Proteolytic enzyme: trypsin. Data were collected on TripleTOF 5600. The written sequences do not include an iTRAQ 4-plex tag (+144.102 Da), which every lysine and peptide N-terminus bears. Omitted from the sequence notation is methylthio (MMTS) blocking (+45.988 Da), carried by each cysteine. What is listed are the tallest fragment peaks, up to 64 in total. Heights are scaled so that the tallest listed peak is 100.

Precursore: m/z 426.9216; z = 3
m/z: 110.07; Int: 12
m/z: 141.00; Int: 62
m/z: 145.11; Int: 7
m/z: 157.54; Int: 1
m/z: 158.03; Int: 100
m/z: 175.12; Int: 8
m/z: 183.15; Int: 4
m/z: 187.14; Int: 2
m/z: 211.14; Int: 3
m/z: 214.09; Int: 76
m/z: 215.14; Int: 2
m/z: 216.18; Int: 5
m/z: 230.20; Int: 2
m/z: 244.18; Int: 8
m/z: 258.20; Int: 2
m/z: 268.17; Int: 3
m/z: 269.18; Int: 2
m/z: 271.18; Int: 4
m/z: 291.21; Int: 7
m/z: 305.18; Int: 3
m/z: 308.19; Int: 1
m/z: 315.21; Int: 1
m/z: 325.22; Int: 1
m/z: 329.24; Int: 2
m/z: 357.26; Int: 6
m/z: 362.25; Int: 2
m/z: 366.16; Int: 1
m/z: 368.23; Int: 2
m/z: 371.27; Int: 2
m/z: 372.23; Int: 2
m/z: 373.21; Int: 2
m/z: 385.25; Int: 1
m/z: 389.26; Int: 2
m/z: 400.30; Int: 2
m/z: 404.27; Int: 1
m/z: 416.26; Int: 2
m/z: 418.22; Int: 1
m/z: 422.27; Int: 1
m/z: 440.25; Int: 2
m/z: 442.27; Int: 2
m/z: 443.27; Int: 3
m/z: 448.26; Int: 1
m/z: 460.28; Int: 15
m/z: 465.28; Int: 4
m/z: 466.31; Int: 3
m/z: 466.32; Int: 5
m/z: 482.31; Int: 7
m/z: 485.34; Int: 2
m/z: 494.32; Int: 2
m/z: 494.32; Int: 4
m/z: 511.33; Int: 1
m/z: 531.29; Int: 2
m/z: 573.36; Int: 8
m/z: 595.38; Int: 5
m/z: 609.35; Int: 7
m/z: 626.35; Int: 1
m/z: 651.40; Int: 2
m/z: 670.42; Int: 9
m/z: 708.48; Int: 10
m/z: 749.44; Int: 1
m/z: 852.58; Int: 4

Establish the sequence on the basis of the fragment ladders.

Taking the precursor at m/z 426.9216 with its charge of 3+, we get a neutral mass of 1277.743 Da.

In the y series, reading runs from the C-terminus and begins at water plus a proton (19.018):
y1 175.12: +156.10 = R
y? 460.28: +285.16 = a gap, perhaps E + R, or V + W
y? 573.36: +113.08 = L/I
y? 670.42: +97.06 = P
Last y ion to MH+: 608.33 = residues left unassigned

We read the b series from the N-terminus, starting from a proton (1.007):
b1 244.18: +243.17 = V with the terminal +144.10
b2 357.26: +113.08 = L/I
b3 494.32: +137.06 = H
b4 609.35: +115.03 = D

Sequence with mass gaps: VLHDPL(285.16 Da)R. Read L as L or I.

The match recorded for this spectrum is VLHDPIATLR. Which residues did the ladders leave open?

285.16 = ATL (calculated 285.169)
Its calculated mass is 1277.758 Da, and the precursor gives 1277.743.

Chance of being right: 0.99
Explained peaks:
ion	m/z
Imm-H	110.07
tag ion	145.11
y1	175.12
a1	216.18
b1	244.18
y2-NH3	271.18
b4++	305.18
b2	357.26
y3-NH3	372.23
y4-H2O	442.27
y4-NH3	443.27
y4	460.28
a3	466.32
b3	494.32
y5	573.36
b4	609.35
y6	670.42